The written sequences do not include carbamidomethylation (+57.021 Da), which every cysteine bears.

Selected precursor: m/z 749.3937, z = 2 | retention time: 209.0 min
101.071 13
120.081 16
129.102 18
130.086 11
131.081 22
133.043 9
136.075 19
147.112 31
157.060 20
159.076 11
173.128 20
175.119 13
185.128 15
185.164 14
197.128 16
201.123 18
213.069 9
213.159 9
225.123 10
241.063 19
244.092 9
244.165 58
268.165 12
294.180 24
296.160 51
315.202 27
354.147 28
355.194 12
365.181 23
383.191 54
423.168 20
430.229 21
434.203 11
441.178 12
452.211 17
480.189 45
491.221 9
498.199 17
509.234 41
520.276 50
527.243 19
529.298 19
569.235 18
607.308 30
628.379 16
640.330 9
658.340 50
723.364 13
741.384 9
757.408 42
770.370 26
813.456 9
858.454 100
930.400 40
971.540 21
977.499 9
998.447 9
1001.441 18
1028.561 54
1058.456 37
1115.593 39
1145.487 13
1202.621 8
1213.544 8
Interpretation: [Gln->pyro-Glu]-QIASSGLTVEVDAPK
Posterior probability: 99%
Lower-ranked matches: nothing close
Modifications: cyclisation to pyroglutamate on the N-terminus
Chemical formula: C65H108N16O24
Monoisotopic mass: 1496.7722 Da
Precursor mass error: +0.4 ppm
Intensity explained: 60%
Protein match: Keratin, type I cytoskeletal 18 (KRT18, P05783)
Position in protein: 227-241
Neutral mass: 1496.773 Da
Annotated peaks: {"Imm-Q": 101.071, "y1-H2O": 129.102, "y1-NH3": 130.086, "internal AS-CO": 131.081, "y1": 147.112, "internal AS": 159.076, "internal TV-CO": 173.128, "internal IA": 185.128, "a2": 197.128, "internal TV": 201.123, "b2": 225.123, "y2": 244.165, "a3": 268.165, "b3": 296.160, "y3": 315.202, "a4": 355.194, "b4-H2O": 365.181, "b4": 383.191, "y4": 430.229, "b5-H2O": 452.211, "b6-H2O": 509.234, "b6": 527.243, "y5": 529.298, "b7": 640.330, "y6": 658.340, "b8-H2O": 723.364, "y7": 757.408, "y8": 858.454, "y9": 971.540, "y10": 1028.561, "y11": 1115.593, "y12": 1202.621}

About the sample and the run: Sample origin: Homo sapiens. Conditions of this sample: material: primary fallopian tube epithelial cells. Fragment ions were generated by HCD.